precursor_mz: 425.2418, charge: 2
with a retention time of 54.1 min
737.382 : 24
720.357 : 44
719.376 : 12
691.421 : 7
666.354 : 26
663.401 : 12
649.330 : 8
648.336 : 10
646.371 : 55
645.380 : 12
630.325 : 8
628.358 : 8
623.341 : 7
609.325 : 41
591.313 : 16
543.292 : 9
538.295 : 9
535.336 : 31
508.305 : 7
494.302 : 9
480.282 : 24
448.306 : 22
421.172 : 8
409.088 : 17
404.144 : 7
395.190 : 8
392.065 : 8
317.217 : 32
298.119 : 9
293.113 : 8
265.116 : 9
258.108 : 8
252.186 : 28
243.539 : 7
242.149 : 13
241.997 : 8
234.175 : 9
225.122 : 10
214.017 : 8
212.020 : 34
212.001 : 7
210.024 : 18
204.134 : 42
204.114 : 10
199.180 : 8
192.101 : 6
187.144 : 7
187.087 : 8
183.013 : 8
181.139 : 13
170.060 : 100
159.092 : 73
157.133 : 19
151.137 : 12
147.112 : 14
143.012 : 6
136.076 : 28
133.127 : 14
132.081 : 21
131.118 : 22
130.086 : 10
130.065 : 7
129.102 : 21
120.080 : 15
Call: WQSPVTK(+4)
Confidence: confident
Competing matches: none
Modified residues: a SILAC label on K7; Elemental formula: C39H56[2H]4N10O11; Calculated mass: 848.4694 Da; Backbone bonds with an ion: 5 of 6; Measured neutral mass: 848.469 Da
Identified fragments: 159.09 imm(W); 646.37 y6-NH3; 535.34 y5; 252.19 y2; 448.31 y4; 133.13 y1-H2O; 645.38 y6-H2O; 151.14 y1; 663.40 y6; 234.18 y2-H2O; 298.12 b2-NH3

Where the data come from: For digestion, trypsin was used. Mass spectrometer: Orbitrap Fusion. Fragmentation method: HCD.